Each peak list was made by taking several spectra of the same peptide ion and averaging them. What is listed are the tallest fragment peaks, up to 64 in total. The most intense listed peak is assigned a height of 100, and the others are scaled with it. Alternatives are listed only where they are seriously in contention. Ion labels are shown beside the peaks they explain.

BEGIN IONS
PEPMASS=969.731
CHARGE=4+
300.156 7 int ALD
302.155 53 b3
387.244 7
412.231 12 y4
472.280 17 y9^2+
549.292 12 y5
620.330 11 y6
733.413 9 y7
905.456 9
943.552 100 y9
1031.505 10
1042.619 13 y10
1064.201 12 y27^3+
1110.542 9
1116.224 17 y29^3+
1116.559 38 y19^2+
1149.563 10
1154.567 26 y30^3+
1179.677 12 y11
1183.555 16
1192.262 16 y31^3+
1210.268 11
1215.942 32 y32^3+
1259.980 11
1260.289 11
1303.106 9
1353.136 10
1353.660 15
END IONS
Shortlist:
  VMALDGVVQTTERDEFIYHEMMTHVPLLAHGHAK: probable
Protein: Polyamine aminopropyltransferase (speE, P09158)
Order not fixed by the main ion series: V1-M2, G6-V7, V8-E15, F16-T23, P26-L27, G31-K34

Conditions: Species of origin: Escherichia coli. The spectra were recorded with HCD fragmentation.